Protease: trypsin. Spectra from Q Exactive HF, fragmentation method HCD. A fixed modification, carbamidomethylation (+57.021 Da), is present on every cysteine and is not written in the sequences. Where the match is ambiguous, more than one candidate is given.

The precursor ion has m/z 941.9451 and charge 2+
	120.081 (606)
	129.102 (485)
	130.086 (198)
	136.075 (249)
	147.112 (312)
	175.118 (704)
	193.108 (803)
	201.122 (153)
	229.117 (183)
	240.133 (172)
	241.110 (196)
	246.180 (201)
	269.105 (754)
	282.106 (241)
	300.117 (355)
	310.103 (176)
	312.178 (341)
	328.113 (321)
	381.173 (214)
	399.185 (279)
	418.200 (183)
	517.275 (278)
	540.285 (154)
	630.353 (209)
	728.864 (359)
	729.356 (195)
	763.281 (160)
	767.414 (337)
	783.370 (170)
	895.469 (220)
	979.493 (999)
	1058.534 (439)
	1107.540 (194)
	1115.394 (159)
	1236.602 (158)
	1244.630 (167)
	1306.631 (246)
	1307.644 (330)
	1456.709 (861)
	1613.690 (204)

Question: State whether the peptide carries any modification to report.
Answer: Yes - cyclisation to pyroglutamate on the N-terminus.

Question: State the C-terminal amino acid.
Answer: Arginine, i.e. R.

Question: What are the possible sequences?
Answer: (-17.03)-QSEVPDSVYQHLVQDR [0.99]

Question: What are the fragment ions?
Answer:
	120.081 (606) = n/a
	129.102 (485) = n/a
	130.086 (198) = n/a
	136.075 (249) = immonium Y
	147.112 (312) = n/a
	175.118 (704) = y1
	193.108 (803) = n/a
	201.122 (153) = n/a
	229.117 (183) = n/a
	240.133 (172) = n/a
	241.110 (196) = n/a
	246.180 (201) = n/a
	269.105 (754) = n/a
	282.106 (241) = n/a
	300.117 (355) = a3
	310.103 (176) = b3-H2O
	312.178 (341) = n/a
	328.113 (321) = b3
	381.173 (214) = n/a
	399.185 (279) = int VPDS
	418.200 (183) = y3
	517.275 (278) = y4
	540.285 (154) = n/a
	630.353 (209) = y5
	728.864 (359) = y12^2
	729.356 (195) = n/a
	763.281 (160) = n/a
	767.414 (337) = y6
	783.370 (170) = n/a
	895.469 (220) = y7
	979.493 (999) = n/a
	1058.534 (439) = y8
	1107.540 (194) = n/a
	1115.394 (159) = n/a
	1236.602 (158) = n/a
	1244.630 (167) = y10
	1306.631 (246) = n/a
	1307.644 (330) = n/a
	1456.709 (861) = y12
	1613.690 (204) = n/a